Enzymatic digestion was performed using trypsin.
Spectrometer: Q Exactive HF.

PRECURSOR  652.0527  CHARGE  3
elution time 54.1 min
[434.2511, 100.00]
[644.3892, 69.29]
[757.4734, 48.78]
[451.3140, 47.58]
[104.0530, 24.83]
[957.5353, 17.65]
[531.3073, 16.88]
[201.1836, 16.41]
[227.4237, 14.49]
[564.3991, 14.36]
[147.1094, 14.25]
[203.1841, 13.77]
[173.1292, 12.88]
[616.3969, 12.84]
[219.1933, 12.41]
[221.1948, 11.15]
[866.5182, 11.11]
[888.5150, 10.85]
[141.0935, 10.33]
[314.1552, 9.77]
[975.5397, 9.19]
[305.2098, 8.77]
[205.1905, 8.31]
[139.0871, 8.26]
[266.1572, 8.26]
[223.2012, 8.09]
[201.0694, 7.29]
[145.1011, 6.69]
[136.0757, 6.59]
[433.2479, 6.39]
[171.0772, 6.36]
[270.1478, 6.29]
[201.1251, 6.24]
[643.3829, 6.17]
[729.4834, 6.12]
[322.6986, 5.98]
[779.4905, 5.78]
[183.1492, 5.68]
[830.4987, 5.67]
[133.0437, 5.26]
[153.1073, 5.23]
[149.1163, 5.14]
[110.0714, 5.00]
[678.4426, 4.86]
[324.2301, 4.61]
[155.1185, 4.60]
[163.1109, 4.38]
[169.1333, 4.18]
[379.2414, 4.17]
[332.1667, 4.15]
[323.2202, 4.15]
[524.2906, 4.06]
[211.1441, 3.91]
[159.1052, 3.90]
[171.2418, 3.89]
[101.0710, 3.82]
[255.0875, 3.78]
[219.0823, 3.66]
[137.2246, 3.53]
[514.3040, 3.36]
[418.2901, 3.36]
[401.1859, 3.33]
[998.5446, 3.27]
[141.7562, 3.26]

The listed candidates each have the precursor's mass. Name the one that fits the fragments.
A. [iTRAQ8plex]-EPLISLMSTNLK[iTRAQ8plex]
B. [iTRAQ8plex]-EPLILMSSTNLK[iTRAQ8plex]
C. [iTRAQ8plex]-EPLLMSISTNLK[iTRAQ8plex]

C; [iTRAQ8plex]-EPLLMSISTNLK[iTRAQ8plex]. Matched ions (b and y): 9 for A, 9 for B and 11 for C.

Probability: 99%
Marked peaks:
| m/z | ion |
|---|---|
| 104.0530 | M immonium |
| 183.1492 | internal-PL-CO |
| 211.1441 | internal-PL |
| 305.2098 | tag ion |
| 434.2511 | b1 |
| 451.3140 | y1 |
| 531.3073 | b2 |
| 564.3991 | y2 |
| 616.3969 | a3 |
| 644.3892 | b3 |
| 678.4426 | y3 |
| 757.4734 | b4 |
| 779.4905 | y4 |
| 866.5182 | y5 |
| 888.5150 | b5 |
| 957.5353 | b6-H2O |
| 975.5397 | b6 |